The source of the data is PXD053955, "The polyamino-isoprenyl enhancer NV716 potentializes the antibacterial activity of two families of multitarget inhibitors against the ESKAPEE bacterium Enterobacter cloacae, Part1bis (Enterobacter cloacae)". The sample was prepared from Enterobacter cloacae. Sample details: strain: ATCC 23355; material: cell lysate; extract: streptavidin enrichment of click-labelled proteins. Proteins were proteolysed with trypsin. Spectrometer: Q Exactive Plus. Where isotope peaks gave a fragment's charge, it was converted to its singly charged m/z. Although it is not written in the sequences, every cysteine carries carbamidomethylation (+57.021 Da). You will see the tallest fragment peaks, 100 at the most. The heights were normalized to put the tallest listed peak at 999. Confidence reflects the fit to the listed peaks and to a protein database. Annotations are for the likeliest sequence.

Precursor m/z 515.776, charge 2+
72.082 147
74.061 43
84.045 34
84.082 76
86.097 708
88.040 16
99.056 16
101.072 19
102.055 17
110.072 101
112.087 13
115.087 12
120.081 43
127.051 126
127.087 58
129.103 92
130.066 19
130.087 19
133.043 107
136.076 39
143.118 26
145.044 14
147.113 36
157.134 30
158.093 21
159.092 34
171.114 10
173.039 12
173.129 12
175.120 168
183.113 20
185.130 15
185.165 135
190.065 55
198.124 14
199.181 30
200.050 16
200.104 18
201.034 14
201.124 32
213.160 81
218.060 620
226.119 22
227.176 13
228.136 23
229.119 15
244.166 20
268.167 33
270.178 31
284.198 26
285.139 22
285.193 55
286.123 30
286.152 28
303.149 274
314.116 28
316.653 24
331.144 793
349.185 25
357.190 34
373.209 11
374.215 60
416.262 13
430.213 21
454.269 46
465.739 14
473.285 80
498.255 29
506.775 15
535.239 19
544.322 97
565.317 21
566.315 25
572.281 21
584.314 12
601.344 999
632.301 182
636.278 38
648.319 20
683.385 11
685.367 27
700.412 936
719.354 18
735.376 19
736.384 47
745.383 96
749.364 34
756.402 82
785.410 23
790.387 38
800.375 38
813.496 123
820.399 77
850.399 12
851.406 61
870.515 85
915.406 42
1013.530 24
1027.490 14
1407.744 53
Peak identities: 175.120 y1+ +R, 374.215 y3+ +AQ, 473.285 y4+ +V, 544.322 y5+ +A, 601.344 y6+ +G, 700.412 y7+ +V, 813.496 y8+ +I, 870.515 y9+ +G, 218.060 b2+ +CG, 331.144 b3+ +I, 430.213 b4+ +V, 158.093 y1-NH3+, 286.152 y2-NH3+, 357.190 y3-NH3+, 584.314 y6-NH3+, 683.385 y7-NH3+, 200.050 b2-H2O+, 133.043 a1+, 190.065 a2+, 303.149 a3+, 506.775 p-H2O++, 143.118 internal-GI-CO, 171.114 internal-GI, 185.165 internal-IV-CO, 200.104 internal-AQ, 213.160 internal-IV, 228.136 internal-VGA, 72.082 V immonium, 84.045 Q-NH3 immonium, 86.097 L/I immonium, 101.072 Q immonium, 112.087 R-NH3 immonium
Ranked matches:
#1 CGIVGAVAQR, probability 99%
Mods: only the fixed ones | Intensity explained: 70% | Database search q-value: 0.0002 | Stretches of unproven order: A8-Q9